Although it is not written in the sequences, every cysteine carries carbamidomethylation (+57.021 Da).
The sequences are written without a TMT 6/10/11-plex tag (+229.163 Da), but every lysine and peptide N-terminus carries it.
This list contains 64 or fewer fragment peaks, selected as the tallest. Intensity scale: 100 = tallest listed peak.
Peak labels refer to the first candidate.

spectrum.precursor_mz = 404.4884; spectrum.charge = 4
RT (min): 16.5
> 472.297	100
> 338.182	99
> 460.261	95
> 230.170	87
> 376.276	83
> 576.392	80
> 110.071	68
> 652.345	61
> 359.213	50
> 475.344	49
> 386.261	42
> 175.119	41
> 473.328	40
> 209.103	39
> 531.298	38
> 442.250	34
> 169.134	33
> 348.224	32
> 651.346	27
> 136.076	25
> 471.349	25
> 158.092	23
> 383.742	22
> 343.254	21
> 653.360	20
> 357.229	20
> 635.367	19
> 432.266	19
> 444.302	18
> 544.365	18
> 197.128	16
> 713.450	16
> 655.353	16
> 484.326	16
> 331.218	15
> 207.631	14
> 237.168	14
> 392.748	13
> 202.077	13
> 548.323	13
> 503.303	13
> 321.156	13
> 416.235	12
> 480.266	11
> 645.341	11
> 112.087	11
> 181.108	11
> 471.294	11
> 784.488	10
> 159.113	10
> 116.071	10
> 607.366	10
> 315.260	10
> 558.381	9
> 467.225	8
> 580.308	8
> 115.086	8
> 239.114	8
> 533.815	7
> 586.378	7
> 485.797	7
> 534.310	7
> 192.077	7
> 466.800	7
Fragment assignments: int HTV = 338.182; b2 = 460.261; intact tag = 230.170; y1 = 376.276; y3 = 576.392; immonium H = 110.071; b1 = 359.213; y2 = 475.344; int AH = 209.103; b3 = 531.298; b2-18 = 442.250; y4-18^2+ = 348.224; y5-18^2+ = 383.742; y4^2+ = 357.229; a2 = 432.266; y4 = 713.450; a1 = 331.218; y5^2+ = 392.748; a3 = 503.303; b4 = 645.341; int AH-28 = 181.108; y5 = 784.488; y3-18 = 558.381; int HT = 239.114; y8-18^2+ = 533.815; y7^2+ = 485.797; y8-17^2+ = 534.310
Rank 1: ETANSVAHTVK
Estimated confidence: very likely
Molecular formula: C64[13C]8H121N17[15N]2O22 | Theoretical neutral mass: 1613.9143 Da | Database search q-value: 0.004 | Residues the ladder does not order: S5-V6

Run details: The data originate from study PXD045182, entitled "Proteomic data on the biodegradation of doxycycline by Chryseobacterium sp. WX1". Taxon: Chryseobacterium sp. P567. Sample details: strain: WX1; material: cells; time: 24 h; medium: doxycycline degradation medium. Digested with trypsin. Fragmentation by HCD; spectra measured on Orbitrap Exploris 480.